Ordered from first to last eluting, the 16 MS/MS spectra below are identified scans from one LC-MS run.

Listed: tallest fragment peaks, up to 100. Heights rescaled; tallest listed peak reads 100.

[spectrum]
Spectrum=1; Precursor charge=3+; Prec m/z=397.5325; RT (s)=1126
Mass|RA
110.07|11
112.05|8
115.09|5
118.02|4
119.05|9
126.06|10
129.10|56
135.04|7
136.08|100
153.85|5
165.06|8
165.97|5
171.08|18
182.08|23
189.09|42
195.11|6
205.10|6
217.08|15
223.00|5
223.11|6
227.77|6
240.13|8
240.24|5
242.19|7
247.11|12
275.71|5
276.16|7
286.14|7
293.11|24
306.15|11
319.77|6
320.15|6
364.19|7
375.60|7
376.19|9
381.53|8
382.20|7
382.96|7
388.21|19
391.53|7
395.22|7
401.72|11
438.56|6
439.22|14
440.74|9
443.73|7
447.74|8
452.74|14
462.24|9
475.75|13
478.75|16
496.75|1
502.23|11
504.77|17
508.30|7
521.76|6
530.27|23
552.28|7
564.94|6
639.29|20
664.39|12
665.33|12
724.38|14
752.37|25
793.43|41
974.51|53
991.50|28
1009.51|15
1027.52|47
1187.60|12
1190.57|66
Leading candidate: SEERHLKEY
Confidence: 99%
Chemical formula: C51H79N15O18
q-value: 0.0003
Observed mass: 1189.576 Da
Ions assigned:
136.08	immonium Y
1190.57	precursor
974.51	y7
189.09	a2
991.50	b8-H2O
752.37	b6
293.11	y2-H2O
182.08	y1
639.29	b5
478.75	y7-H2O++
1009.51	b8
217.08	b2
439.22	y3
110.07	immonium H
502.23	b4
440.74	b7++
391.53	precursor-H2O+++
242.19	internal-LK
552.28	y8++
320.15	b5++

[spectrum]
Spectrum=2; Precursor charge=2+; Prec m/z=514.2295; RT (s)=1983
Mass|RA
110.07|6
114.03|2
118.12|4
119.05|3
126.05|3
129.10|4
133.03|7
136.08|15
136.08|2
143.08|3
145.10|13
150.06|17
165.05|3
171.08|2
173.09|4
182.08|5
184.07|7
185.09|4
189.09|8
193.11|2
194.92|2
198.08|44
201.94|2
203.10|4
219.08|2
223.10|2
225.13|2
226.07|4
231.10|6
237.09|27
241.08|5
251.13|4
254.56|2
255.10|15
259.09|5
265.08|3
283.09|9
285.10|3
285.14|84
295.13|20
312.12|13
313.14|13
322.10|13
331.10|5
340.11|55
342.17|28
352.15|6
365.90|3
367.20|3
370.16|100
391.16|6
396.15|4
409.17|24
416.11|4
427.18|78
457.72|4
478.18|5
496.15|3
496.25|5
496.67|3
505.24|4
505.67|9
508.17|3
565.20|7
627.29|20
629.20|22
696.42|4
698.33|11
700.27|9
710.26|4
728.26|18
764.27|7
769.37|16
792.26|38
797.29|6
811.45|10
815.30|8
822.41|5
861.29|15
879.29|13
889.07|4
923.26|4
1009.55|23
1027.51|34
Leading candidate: EEAAGTRMY
Confidence: 90%
Chemical formula: C42H66N12O16S
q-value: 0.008
Observed mass: 1026.444 Da
Ions assigned:
627.29	y5
769.37	y7
136.08	immonium Y
312.12	b3-H2O
698.33	y6
231.10	a2
259.09	b2
182.08	y1
241.08	b2-H2O

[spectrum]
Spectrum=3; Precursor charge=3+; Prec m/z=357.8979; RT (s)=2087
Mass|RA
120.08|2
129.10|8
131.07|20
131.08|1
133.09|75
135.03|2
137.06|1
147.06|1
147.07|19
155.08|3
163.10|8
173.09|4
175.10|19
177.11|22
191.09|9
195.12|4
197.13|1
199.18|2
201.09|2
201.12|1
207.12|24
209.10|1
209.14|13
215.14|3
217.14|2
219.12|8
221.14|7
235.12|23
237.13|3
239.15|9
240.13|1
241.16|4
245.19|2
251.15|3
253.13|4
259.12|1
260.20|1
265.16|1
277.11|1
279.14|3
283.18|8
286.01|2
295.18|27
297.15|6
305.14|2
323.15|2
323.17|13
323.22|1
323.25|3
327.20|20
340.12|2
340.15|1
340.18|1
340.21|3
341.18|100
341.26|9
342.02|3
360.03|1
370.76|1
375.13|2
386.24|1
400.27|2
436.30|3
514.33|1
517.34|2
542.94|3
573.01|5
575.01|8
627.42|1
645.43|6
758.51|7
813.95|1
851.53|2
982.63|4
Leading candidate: AELLKKEKI
Confidence: 90%
Chemical formula: C49H90N12O14
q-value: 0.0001
Observed mass: 1070.672 Da
Ions assigned:
758.51	y6
645.43	y5
982.63	y8-H2O
195.12	y3++
173.09	a2
436.30	y7++
517.34	y4
201.09	b2
260.20	y2
627.42	y5-H2O
370.76	y6-H2O++
323.22	y5++

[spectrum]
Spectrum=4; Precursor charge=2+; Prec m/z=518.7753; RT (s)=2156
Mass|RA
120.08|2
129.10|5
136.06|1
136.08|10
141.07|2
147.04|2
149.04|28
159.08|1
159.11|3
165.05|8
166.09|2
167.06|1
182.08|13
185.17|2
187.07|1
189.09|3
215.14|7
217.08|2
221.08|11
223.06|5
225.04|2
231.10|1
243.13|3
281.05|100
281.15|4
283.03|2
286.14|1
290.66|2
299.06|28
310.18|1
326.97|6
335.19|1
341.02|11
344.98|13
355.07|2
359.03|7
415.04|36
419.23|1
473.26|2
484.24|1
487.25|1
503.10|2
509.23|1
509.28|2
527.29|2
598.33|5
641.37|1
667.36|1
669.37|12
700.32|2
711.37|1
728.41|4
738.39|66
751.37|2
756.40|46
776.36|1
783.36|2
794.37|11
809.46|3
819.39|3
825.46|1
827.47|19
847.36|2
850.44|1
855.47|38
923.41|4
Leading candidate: RPVSSAASVY
Confidence: 99%
Chemical formula: C45H73N13O15
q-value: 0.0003
Observed mass: 1035.536 Da
Ions assigned:
738.39	b8-H2O
756.40	b8
855.47	b9
827.47	a9
182.08	y1
669.37	b7
136.08	immonium Y
598.33	b6
281.15	y2
728.41	a8
527.29	b5
509.28	b5-H2O
290.66	b6-H2O++
419.23	b9-H2O++
641.37	a7
335.19	b7++

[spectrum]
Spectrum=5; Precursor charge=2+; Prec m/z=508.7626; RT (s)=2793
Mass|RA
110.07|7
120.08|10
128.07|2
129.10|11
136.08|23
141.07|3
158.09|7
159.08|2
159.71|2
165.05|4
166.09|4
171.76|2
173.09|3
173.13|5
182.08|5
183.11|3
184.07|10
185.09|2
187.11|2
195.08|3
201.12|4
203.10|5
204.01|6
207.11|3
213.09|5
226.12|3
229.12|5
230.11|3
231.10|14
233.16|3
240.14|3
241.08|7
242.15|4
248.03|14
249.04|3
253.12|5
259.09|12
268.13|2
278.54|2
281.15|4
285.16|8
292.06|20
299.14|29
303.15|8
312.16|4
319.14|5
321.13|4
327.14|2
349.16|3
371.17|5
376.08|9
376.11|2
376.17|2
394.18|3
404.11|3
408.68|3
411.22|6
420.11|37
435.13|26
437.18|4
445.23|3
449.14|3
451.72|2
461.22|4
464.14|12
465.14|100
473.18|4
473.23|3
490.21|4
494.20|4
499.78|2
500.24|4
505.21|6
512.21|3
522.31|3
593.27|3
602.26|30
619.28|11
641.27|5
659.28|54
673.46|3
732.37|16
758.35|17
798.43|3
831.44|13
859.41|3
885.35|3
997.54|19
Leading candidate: NAVLVNSHY
Confidence: 98%
Chemical formula: C45H69N13O14
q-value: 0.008
Observed mass: 1015.511 Da
Ions assigned:
602.26	y5-NH3
136.08	immonium Y
732.37	y6
831.44	y7
619.28	y5
285.16	b3
110.07	immonium H
158.09	a2
319.14	y2
182.08	y1
268.13	b3-NH3

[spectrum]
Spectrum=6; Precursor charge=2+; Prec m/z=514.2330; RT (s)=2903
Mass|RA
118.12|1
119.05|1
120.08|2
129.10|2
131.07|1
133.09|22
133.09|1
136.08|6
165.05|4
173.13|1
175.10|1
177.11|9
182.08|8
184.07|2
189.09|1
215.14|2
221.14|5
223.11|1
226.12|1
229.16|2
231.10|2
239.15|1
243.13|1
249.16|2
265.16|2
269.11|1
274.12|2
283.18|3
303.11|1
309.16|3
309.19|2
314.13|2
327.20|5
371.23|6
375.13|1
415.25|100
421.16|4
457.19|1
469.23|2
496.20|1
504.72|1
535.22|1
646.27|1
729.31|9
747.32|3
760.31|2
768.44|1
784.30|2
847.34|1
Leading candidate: MAAM[+15.9949]PQTVY
Confidence: 90%
Chemical formula: C44H70N10O14S2
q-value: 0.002
Observed mass: 1026.451 Da
Ions assigned:
729.31	b7-H2O
182.08	y1
136.08	immonium Y
421.16	b4
747.32	b7
274.12	b3
646.27	b6

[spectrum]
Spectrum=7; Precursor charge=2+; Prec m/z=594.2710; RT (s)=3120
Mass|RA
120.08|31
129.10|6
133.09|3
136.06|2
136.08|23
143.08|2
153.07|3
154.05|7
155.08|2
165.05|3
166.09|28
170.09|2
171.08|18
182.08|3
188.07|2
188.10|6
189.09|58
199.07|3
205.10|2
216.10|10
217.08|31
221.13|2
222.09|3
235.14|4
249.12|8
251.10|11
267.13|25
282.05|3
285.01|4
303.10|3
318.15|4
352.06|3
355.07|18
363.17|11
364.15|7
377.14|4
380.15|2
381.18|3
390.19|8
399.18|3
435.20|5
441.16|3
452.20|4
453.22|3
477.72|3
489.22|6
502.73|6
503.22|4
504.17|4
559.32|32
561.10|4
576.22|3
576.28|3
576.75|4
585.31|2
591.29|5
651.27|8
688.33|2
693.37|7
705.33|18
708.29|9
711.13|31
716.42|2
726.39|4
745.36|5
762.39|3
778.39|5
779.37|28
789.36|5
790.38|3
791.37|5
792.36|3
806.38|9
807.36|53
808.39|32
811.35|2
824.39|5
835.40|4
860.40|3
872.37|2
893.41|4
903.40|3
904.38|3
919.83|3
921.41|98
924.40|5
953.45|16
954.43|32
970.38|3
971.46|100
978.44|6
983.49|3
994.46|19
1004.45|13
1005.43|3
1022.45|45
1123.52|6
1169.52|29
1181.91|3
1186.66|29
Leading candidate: SEYDRGVNTF
Confidence: 99%
Chemical formula: C51H74N14O19
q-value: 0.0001
Observed mass: 1186.527 Da
Ions assigned:
971.46	y8
921.41	b8
189.09	a2
807.36	b7
1022.45	b9
954.43	y8-NH3
808.39	y7
217.08	b2
120.08	immonium F
779.37	a7
166.09	y1
267.13	y2
136.08	immonium Y
994.46	a9
953.45	y8-H2O
1004.45	b9-H2O
363.17	y3-H2O
216.10	internal-NT
708.29	b6
651.27	b5
249.12	y2-H2O
693.37	y6
364.15	y3-NH3
502.73	b9-H2O++
188.10	internal-NT-CO
791.37	y7-NH3
435.20	internal-YDR
789.36	b7-H2O
893.41	a8
503.22	b9-NH3++
452.20	b8-H2O++
381.18	y3
477.72	y8-NH3++
1005.43	b9-NH3
199.07	b2-H2O
904.38	b8-NH3
903.40	b8-H2O
790.38	y7-H2O
380.15	b3

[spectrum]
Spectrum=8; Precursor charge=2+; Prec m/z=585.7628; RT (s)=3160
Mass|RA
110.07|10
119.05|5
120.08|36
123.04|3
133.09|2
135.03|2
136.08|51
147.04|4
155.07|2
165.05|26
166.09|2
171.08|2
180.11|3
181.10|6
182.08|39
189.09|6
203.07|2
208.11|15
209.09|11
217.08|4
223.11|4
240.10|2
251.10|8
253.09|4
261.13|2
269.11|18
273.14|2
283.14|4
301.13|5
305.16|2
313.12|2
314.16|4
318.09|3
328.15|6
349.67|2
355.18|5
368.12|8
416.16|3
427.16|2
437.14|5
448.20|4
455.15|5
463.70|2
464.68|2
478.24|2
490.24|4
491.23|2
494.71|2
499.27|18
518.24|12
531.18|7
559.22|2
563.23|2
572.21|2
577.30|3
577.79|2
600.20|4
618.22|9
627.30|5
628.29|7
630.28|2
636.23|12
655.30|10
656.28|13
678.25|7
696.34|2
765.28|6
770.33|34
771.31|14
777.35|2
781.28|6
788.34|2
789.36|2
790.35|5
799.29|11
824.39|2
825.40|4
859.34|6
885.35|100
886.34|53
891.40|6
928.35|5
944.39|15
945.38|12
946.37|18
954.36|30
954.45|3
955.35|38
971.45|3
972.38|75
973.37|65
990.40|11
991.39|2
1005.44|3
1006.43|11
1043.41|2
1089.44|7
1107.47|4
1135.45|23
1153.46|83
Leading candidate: SEEQRFNNF
Confidence: 90%
Chemical formula: C50H71N15O18
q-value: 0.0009
Observed mass: 1169.511 Da
Ions assigned:
120.08	immonium F
189.09	a2
891.40	b7
825.40	y6
217.08	b2
954.45	y7
1005.44	b8
630.28	b5
166.09	y1
494.71	b8-NH3++
777.35	b6

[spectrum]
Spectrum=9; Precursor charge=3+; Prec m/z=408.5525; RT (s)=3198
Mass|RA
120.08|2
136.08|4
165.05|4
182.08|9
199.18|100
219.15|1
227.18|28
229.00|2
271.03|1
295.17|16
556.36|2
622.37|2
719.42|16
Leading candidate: EEFVPGVKRY
Confidence: 90%
Chemical formula: C57H86N14O16
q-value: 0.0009
Observed mass: 1222.636 Da
Ions assigned:
719.42	y6
182.08	y1
136.08	immonium Y
622.37	y5
120.08	immonium F

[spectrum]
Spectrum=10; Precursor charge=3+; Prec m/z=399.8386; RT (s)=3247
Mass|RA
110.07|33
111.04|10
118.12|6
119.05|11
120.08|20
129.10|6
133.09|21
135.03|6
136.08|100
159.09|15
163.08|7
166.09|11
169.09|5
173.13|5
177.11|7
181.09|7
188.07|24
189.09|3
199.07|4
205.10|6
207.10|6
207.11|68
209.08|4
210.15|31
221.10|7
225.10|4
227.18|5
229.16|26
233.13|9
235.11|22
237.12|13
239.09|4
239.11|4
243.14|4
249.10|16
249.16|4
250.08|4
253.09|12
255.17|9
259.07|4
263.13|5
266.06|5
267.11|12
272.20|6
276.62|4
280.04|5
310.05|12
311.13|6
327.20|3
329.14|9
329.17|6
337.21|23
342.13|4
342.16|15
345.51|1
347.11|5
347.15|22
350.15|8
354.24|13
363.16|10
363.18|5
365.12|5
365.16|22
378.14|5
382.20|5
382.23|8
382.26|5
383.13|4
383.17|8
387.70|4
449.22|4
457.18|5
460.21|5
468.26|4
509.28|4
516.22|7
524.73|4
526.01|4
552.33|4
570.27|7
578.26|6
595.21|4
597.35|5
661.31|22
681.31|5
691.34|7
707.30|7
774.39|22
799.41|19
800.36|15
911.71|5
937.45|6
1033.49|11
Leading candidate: MEHTEIDHW
Confidence: 90%
Chemical formula: C52H72N14O17S
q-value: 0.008
Observed mass: 1196.494 Da
Ions assigned:
110.07	immonium H
800.36	y6
159.09	immonium W
342.16	y2
570.27	y4
205.10	y1
457.18	y3
460.21	y7-H2O++
524.73	y8-H2O++

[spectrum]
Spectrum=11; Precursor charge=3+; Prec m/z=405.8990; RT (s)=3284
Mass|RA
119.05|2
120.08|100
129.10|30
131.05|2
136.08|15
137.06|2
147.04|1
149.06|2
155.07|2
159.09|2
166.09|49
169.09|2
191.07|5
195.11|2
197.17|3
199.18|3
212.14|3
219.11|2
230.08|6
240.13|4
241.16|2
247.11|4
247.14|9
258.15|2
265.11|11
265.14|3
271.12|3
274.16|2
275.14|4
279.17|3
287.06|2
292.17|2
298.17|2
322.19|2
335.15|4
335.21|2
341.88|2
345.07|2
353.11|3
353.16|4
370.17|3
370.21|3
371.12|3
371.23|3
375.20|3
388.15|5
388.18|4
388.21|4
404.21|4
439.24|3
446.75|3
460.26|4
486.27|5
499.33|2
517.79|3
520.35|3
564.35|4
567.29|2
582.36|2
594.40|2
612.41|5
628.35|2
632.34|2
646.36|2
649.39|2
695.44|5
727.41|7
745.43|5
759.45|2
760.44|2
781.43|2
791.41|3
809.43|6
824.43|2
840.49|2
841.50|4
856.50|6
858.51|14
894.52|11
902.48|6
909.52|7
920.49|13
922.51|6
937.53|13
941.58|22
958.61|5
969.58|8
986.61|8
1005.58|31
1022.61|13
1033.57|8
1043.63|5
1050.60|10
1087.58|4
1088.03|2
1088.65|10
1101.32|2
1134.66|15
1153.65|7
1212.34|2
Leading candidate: KYM[+15.9949]TAVVKLF
Confidence: 98%
Chemical formula: C58H94N12O14S
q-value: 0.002
Observed mass: 1214.675 Da
Ions assigned:
120.08	immonium F
166.09	y1
136.08	immonium Y
937.53	b8
920.49	b8-NH3
1022.61	a9
1050.60	b9
1033.57	b9-NH3
986.61	b9-CH4SO
909.52	a8
809.43	b7
745.43	b7-CH4SO
460.26	b8-H2O++
1087.58	y9
275.14	b2-NH3
279.17	y2
791.41	b7-H2O
371.23	internal-TAVV
375.20	b3-CH4SO
292.17	b2
781.43	a7
274.16	b2-H2O

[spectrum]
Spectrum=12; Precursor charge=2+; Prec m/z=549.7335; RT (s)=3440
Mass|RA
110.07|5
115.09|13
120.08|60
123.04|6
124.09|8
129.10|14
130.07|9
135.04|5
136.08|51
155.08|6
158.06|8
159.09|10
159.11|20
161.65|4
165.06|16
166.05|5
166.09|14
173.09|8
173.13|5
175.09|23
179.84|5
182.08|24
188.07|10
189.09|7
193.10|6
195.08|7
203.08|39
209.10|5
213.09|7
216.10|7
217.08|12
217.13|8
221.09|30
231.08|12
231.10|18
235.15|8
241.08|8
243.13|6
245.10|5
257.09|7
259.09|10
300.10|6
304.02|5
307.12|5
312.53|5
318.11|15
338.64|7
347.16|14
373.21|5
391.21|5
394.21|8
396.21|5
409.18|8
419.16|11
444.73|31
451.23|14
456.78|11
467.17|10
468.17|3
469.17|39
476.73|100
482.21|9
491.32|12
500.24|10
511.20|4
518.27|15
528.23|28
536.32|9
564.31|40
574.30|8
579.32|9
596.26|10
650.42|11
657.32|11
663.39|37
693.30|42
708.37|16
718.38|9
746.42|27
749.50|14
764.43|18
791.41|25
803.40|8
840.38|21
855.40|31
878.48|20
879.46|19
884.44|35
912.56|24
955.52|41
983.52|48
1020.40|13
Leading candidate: EEFPNTCKM
Confidence: 90%
Chemical formula: C46H71N11O16S2
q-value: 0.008
Observed mass: 1097.452 Da
Ions assigned:
120.08	immonium F
693.30	y6
840.38	y7
231.10	a2
347.16	y6++
259.09	b2
596.26	y5
482.21	y4
241.08	b2-H2O
338.64	y6-NH3++

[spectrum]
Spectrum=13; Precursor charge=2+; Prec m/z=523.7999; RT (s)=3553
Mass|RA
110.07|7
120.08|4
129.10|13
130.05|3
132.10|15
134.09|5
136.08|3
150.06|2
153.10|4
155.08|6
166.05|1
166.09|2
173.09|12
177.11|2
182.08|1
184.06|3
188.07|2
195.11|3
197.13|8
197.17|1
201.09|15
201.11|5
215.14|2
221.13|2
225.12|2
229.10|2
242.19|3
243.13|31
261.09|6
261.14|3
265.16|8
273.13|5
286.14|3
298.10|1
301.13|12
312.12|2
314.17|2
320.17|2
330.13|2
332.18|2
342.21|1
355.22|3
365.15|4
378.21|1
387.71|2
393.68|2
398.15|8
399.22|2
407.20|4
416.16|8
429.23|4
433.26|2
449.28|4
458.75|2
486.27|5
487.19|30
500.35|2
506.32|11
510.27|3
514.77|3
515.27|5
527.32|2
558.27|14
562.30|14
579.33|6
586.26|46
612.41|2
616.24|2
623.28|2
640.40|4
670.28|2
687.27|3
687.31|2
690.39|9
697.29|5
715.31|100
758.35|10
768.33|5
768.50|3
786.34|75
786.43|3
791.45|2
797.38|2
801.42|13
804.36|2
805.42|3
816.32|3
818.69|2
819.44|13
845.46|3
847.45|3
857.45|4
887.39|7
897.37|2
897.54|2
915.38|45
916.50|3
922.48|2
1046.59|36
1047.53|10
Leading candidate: KLDVALKEM
Confidence: 90%
Chemical formula: C46H83N11O14S
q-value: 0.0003
Observed mass: 1045.585 Da
Ions assigned:
1046.59	precursor
690.39	y6
261.09	y2-H2O
449.28	b8++
640.40	b6
407.20	y3
805.42	y7
768.50	b7
242.19	b2
897.54	b8
612.41	a6
527.32	b5
150.06	y1
Probably mixed in: HYDAVEAEL, charge 2, m/z 523.74; its peaks: y1 132.10, y2 261.14, b2 301.13, y3 332.18, b3 416.16, b4 487.19, b5 586.26, b6 715.31, b7 786.34, b8 915.38

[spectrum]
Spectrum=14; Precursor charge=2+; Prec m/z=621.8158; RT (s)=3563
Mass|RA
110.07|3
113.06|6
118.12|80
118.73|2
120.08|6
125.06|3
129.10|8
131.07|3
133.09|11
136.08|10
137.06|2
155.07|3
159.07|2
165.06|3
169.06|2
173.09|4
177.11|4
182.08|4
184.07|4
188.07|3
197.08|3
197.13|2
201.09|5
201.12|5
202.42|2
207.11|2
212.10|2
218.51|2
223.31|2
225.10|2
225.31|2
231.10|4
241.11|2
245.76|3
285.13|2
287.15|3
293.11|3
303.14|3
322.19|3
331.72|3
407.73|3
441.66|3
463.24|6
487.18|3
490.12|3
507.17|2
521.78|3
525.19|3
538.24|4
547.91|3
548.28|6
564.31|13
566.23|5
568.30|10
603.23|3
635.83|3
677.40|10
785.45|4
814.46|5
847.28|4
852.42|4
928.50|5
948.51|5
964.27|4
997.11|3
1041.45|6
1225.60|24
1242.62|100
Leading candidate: AENNHILERF
Confidence: 90%
Chemical formula: C54H83N17O17
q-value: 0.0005
Observed mass: 1241.617 Da
Ions assigned:
1242.62	precursor
564.31	y4
677.40	y5
120.08	immonium F
814.46	y6
928.50	y7
566.23	b5
201.09	b2
173.09	a2
538.24	a5
110.07	immonium H
407.73	y6++
521.78	y8++
322.19	y2

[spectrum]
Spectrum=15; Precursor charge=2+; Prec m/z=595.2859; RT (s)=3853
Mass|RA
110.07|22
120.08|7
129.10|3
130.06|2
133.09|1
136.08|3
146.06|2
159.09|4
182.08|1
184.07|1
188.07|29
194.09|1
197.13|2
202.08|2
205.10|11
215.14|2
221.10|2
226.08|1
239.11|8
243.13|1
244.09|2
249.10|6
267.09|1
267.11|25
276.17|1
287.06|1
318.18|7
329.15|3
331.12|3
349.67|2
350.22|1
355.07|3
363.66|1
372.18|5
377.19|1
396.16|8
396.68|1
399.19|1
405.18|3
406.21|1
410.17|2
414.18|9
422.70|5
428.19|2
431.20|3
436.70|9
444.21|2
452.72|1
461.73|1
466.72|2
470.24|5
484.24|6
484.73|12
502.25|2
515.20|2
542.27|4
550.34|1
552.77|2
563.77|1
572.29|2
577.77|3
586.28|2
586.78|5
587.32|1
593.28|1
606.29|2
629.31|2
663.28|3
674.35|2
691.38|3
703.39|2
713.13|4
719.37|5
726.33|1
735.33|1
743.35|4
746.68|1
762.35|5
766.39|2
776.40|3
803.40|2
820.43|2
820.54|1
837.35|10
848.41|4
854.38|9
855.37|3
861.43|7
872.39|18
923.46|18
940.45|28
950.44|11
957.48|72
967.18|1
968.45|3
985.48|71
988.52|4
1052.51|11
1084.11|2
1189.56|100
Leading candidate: HEFKSNELW
Confidence: 99%
Chemical formula: C55H76N14O16
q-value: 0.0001
Observed mass: 1188.557 Da
Ions assigned:
1189.56	precursor
957.48	a8
985.48	b8
267.11	b2
110.07	immonium H
872.39	b7
923.46	y7
484.73	b8-NH3++
205.10	y1
1052.51	y8
414.18	b3
436.70	b7++
854.38	b7-H2O
396.16	b3-H2O
239.11	a2
318.18	y2
120.08	immonium F
484.24	b8-H2O++
249.10	b2-H2O
586.78	precursor-NH3++
372.18	b6++
159.09	immonium W
542.27	b4
743.35	b6
331.12	internal-SNE
968.45	b8-NH3
776.40	y6
428.19	b7-NH3++
215.14	internal-EL-CO
444.21	internal-SNEL
202.08	internal-SN
586.28	precursor-H2O++
629.31	b5
244.09	internal-NE
726.33	b6-NH3
243.13	internal-EL
363.66	b6-NH3++
226.08	internal-NE-H2O
184.07	internal-SN-H2O
276.17	internal-FK

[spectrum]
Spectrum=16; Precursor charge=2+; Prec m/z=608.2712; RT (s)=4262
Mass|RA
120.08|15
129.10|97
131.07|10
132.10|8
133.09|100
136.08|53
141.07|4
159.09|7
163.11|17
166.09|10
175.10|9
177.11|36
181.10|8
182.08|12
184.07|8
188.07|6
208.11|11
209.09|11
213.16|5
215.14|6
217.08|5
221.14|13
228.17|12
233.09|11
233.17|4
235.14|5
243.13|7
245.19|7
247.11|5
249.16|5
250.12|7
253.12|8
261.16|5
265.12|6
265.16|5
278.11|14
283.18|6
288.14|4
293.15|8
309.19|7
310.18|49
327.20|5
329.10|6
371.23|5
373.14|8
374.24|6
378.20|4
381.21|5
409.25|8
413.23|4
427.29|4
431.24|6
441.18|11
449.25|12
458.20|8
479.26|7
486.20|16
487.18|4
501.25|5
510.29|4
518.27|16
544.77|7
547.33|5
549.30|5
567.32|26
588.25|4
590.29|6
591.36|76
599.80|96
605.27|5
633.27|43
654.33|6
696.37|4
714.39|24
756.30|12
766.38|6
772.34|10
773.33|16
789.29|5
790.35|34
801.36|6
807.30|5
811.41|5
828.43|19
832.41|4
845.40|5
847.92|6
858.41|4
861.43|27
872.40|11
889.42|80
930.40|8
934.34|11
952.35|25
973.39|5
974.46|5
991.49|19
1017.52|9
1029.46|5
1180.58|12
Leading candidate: GEVEM[+15.9949]SWKSF
Confidence: 90%
Chemical formula: C54H78N12O18S
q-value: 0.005
Observed mass: 1214.528 Da
Ions assigned:
120.08	immonium F
166.09	y1
930.40	y7
253.12	y2
159.09	immonium W
801.36	y6
654.33	y5
381.21	y3
1029.46	y8

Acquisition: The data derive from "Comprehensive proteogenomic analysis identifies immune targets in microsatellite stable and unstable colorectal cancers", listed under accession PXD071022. In terms of species, the sample is from Homo sapiens. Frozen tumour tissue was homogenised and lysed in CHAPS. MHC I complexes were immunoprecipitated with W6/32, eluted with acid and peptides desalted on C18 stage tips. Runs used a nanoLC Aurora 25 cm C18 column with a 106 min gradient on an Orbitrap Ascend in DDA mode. Sample conditions: material: primary tumor tissue (sigmoid colon); clinical group: colon adenocarcinoma; extract: HLA class I peptides (W6/32 immunoprecipitation). No protease digestion was performed before the peptides were measured. The data come from Orbitrap Ascend.